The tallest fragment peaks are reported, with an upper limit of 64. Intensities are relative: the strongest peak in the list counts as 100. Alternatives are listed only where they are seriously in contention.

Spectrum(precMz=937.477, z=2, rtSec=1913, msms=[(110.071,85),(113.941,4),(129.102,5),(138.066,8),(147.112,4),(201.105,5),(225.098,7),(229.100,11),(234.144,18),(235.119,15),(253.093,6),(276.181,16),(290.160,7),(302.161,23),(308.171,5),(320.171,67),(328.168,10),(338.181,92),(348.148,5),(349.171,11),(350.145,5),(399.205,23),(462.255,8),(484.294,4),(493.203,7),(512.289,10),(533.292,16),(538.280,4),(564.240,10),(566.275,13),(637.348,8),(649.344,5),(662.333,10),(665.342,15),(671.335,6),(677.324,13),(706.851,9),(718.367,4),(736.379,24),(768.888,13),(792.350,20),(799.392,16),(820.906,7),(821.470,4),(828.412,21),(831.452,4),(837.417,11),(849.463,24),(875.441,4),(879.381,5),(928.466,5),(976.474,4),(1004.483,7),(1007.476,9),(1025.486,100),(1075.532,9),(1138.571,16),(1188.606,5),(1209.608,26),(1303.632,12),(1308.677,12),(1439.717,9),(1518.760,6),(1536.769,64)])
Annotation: y1 = 147.112, y2 = 234.144, y3 = 349.171, y4 = 462.255, y5 = 533.292, y6 = 662.333, y7 = 799.392, y9 = 1025.486, y10 = 1138.571, y11 = 1209.608, y12 = 1308.677, y13 = 1439.717, y14 = 1536.769, y14++ = 768.888, y15++ = 837.417, b3 = 338.181, b5 = 566.275, b6 = 665.342, b7 = 736.379, b8 = 849.463, b10++ = 538.280, b12++ = 671.335, b13++ = 706.851, b15++ = 820.906, y1-H2O = 129.102, y9-H2O = 1007.476, y14-H2O = 1518.760, y15-H2O++ = 828.412, b3-H2O = 320.171, b7-H2O = 718.367, b8-H2O = 831.452, a6 = 637.348, a8 = 821.470, prec-H2O++ = 928.466, int(PM-CO) = 201.105, int(SH) = 225.098, int(PM) = 229.100, int(HP) = 235.119, int(PMV) = 328.168, int(PMVA) = 399.205, int(PEHE) = 493.203, int(PMVAI) = 512.289, int(PEHEA) = 564.240, int(PEHEAL) = 677.324, immonium H = 110.071
Sequence: LSHPMVAIPEHEALDSK
ID confidence: 99%
Modifications: none
Calculated monoisotopic mass: 1872.9404 Da
Share of listed intensity explained: 85%
Bonds covered: 14 of 16
Protein's organism: Homo sapiens
Precursor neutral mass: 1872.939 Da
Stretches of unproven order: L1-S2, P9-E10

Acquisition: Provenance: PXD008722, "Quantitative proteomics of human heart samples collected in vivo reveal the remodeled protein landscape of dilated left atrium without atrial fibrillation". Sample source (organism): Homo sapiens. Recorded for this sample: material: right atrium biopsy; clinical group: mitral valve regurgitation; fraction: 12. Cleavage enzyme: trypsin. Instrument: Q Exactive, HCD.